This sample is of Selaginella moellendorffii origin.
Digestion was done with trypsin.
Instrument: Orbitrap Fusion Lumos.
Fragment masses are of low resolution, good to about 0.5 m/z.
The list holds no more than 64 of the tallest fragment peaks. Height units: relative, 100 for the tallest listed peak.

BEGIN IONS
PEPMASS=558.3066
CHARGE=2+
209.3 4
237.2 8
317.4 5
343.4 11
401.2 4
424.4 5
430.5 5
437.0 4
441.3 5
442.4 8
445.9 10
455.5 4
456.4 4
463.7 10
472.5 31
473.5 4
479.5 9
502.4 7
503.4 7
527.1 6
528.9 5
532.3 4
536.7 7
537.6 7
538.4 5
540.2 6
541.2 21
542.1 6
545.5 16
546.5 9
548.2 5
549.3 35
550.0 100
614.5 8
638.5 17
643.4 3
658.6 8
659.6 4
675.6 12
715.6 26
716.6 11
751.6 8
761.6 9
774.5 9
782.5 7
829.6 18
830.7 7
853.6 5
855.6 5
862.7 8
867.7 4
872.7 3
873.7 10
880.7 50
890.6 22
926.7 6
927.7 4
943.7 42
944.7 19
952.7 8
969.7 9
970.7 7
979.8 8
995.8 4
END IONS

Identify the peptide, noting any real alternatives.
TANNGLDIAVK (confidence 0.99)

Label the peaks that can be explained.
ion	m/z
y3	317.4
b4	401.2
y4	430.5
b5-NH3	441.3
y9++	472.5
y5	545.5
precursor-H2O++	549.3
y6	658.6
y6 isotope	659.6
y7	715.6
y7 isotope	716.6
b8-NH3	782.5
y8	829.6
y8 isotope	830.7
b9-NH3	853.6
y9-NH3	926.7
y9-NH3 isotope	927.7
y9	943.7
y9 isotope	944.7
b10-NH3	952.7
b10	969.7
b10 isotope	970.7

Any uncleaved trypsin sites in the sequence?
None were missed.

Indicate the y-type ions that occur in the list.
y3, y4, y5, y6, y7, y8 and y9.

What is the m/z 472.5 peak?
You are looking at y9++ at m/z 472.5, which corresponds to the last 9 residues (NNGLDIAVK), charge 2+.